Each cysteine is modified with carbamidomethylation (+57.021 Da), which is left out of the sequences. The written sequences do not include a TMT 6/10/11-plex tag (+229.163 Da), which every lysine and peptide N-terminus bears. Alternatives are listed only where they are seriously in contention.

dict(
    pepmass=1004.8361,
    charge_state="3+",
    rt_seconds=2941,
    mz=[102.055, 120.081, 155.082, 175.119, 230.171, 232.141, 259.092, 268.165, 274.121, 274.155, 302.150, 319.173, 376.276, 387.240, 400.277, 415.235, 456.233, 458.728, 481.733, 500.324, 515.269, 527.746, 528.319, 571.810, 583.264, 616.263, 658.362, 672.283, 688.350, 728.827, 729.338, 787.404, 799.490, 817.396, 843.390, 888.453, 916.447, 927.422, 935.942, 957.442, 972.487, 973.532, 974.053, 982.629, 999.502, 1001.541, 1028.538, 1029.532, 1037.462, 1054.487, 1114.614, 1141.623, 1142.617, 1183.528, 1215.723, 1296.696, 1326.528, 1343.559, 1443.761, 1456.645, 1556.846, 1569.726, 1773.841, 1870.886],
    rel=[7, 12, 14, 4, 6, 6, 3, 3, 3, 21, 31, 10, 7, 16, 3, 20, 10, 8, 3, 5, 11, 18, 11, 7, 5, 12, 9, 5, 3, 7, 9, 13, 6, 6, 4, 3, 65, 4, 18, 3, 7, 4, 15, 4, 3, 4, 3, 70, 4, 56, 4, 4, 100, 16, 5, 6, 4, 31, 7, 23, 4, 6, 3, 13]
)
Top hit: GIEEEEILPGFILCEPNNLCHSGR, probability 0.99
Modified residues: only the fixed ones
Calculated monoisotopic mass: 3011.4684 Da
Mass error: +6.0 ppm
Intensity explained: 81%
Bond coverage: 19 of 23
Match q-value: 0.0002
From protein: G1 to S phase transition 2 (Gspt2, A0A096MJE3)
Species: Rattus norvegicus
Precursor neutral mass: 3011.486 Da
Residues the ladder does not order: G1-I2, P9-G10, N18-L19
Fragment annotation: {"102.055": "immonium E", "120.081": "immonium F", "155.082": "internal-PG", "175.119": "y1", "230.171": "whole tag", "232.141": "y2", "259.092": "internal-EE", "268.165": "internal-LPG", "274.121": "internal-LC", "302.150": "internal-PGF", "319.173": "y3", "400.277": "b2", "415.235": "internal-LPGF", "456.233": "y4", "527.746": "y9 2+", "528.319": "internal-PGFIL", "583.264": "y10-H2O 2+", "616.263": "y5", "658.362": "b4", "672.283": "y11 2+", "688.350": "internal-PGFILC", "728.827": "y12 2+", "787.404": "b5", "843.390": "y7", "888.453": "a6", "916.447": "b6", "927.422": "y16-NH3 2+", "935.942": "y16 2+", "957.442": "y8", "1001.541": "a7", "1029.532": "b7", "1037.462": "y9-NH3", "1054.487": "y9", "1142.617": "b8", "1183.528": "y10", "1296.696": "b10", "1326.528": "y11-NH3", "1343.559": "y11", "1443.761": "b11", "1456.645": "y12", "1556.846": "b12", "1569.726": "y13", "1870.886": "y16"}

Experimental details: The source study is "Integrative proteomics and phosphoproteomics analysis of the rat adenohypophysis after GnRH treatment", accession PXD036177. Source species: Rattus norvegicus. For digestion, trypsin was used. Fragmentation was carried out by HCD, with Q Exactive HF as the instrument.